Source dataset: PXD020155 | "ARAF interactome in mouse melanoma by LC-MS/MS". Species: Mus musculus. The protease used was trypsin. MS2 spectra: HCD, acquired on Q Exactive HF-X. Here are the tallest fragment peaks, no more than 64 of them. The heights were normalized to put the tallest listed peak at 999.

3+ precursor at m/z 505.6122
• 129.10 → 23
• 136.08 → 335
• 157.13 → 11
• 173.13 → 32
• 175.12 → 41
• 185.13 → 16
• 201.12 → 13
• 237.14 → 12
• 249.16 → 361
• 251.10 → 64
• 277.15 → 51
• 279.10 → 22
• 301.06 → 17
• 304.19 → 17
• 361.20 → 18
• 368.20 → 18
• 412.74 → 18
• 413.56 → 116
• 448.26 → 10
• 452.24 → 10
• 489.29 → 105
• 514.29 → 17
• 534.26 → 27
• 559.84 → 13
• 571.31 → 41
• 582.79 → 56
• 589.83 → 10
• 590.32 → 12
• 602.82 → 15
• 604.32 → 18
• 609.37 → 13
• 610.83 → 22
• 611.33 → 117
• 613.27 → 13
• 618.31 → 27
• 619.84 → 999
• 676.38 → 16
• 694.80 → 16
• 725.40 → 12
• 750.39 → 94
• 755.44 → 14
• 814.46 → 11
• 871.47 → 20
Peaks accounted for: 175.12: y1, 361.20: y2, 489.29: y3, 604.32: y4, 814.46: y6, 871.47: y7, 514.29: y8^2, 571.31: y9^2, 619.84: y10^2, 413.56: y10^3, 676.38: y11^2, 277.15: b2, 610.83: y10-H2O^2, 611.33: y10-NH3^2, 249.16: a2, 368.20: int PNR, 136.08: imm(Y)
Possible identities:
* YIPNRGPLDKWR [99%]
Elemental formula: C70H107N21O17 | Calculated monoisotopic mass: 1513.8154 Da | Precursor error: -0.4 ppm | Share of listed intensity explained: 80% | Backbone bonds with an ion: 10 of 11 | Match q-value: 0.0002 | Measured neutral mass: 1513.815 Da | Residues the ladder does not order: P7-L8